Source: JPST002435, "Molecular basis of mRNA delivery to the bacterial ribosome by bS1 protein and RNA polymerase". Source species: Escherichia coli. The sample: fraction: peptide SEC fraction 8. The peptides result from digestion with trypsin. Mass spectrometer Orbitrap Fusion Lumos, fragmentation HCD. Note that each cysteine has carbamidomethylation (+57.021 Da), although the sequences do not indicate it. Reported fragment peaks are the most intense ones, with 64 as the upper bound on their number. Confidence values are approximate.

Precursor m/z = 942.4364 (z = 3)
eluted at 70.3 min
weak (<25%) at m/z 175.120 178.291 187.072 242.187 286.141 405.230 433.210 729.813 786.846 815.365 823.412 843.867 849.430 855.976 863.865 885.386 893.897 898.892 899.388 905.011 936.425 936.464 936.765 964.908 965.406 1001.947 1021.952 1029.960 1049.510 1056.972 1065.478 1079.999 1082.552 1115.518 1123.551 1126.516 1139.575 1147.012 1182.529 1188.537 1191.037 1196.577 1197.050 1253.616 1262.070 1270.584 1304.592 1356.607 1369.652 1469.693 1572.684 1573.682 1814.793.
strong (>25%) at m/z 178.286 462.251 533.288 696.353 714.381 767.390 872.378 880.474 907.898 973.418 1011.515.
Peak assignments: y1 +R at 175.120 | y3 +MV at 405.230 | y4 +G at 462.251 | y5 +A at 533.288 | y6 +Y at 696.353 | y7 +A at 767.390 | y8 +I at 880.474 | y9 +M at 1011.515 | y10 +A at 1082.552 | y11 +G at 1139.575 | y12 +N at 1253.616 | y14 +TD at 1469.693 | y15^2 +C at 815.365 | y18^2 +PEF at 1001.947 | y19^2 +R at 1079.999 | y20^2 +A at 1115.518 | y21^2 +Y at 1197.050 | y22^2 +F at 1270.584 | b2 +GE at 187.072 | b3 +V at 286.141 | b4 +F at 433.210 | b7 +YAR at 823.412 | b9 +PE at 1049.510 | b10 +F at 1196.577 | b11 +C at 1356.607 | b13 +TD at 1572.684 | b13^2 at 786.846 | b14^2 +N at 843.867 | b15^2 +G at 872.378 | b16 +A at 1814.793 | b16^2 at 907.898 | b17^2 +M at 973.418 | b18^2 +I at 1029.960 | b19^2 +A at 1065.478 | b20^2 +Y at 1147.012 | b21^2 +A at 1182.529 | y21-NH3^2 at 1188.537 | y22-NH3^2 at 1262.070 | b15-NH3^2 at 863.865 | b16-H2O^2 at 898.892 | b16-NH3^2 at 899.388 | b17-NH3^2 at 964.908 | b19-NH3^2 at 1056.972 | prec-H2O^3 at 936.425 | prec-NH3^3 at 936.765 | b17-NH3^2 isotope at 965.406 | b13 isotope at 1573.682
Interpretation: GEVFYARPEFCTDNGAMIAYAGMVR
Estimated confidence: very high
Other possibilities: -
Mods: only the fixed ones | Molecular formula: C124H185N33O37S3 | Precursor error: +3.6 ppm | Backbone bonds with an ion: 20 of 24 | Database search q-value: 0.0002 | Protein: tRNA N6-adenosine threonylcarbamoyltransferase (tsaD, Q8XBK3) | Neutral mass: 2824.287 Da | Stretches of unproven order: G1-E2, P8-E9, T12-D13, M23-V24